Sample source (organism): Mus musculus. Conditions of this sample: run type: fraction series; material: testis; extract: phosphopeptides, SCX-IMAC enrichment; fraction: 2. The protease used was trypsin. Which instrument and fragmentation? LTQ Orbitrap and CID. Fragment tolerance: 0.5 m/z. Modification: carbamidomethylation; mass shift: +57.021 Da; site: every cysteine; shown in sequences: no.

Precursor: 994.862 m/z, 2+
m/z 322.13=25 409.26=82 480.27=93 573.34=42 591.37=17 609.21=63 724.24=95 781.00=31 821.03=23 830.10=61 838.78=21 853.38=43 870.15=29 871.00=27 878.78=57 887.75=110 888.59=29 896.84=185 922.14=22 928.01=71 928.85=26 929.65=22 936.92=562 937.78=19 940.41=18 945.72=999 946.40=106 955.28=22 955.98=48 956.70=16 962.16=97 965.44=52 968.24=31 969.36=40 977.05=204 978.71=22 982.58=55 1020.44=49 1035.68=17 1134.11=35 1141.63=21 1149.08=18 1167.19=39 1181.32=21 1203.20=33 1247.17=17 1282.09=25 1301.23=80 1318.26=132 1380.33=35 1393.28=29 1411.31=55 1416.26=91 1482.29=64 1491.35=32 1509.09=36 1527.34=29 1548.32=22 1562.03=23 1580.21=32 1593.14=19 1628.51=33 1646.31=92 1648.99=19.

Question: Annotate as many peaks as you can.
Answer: 945.72 = precursor-H3PO4++ | 1318.26 = y11-H3PO4 | 887.75 = y14++ | 724.24 = y6 | 480.27 = y4 | 1646.31 = y13 | 1416.26 = y11 | 409.26 = y3 | 1301.23 = y10 | 1482.29 = b13-H3PO4 | 609.21 = y5 | 1411.31 = b12-H3PO4 | 1020.44 = y8 | 853.38 = y7 | 573.34 = b5 | 969.36 = b8 | 1167.19 = b10-H3PO4 | 1380.33 = b11 | 1203.20 = y10-H3PO4 | 1628.51 = y13-H2O | 1491.35 = b12-H2O | 1527.34 = y12-H2O | 322.13 = y2 | 922.14 = y8-H3PO4 | 1548.32 = y13-H3PO4 | 838.78 = y14-H3PO4++

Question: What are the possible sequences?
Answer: TLQTEDS(+79.97)NS(+79.97)EDEASFR [very strong, 99%]

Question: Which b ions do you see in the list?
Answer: b5, b8 and b11.

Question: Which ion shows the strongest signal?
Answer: m/z 945.72 is precursor-H3PO4++: the whole peptide after loss of phosphoric acid.

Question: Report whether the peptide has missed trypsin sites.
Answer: No site was missed.

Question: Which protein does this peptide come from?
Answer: Btk-PH-domain binding protein (Mllt1, Q9ERL0), residues 341 to 356.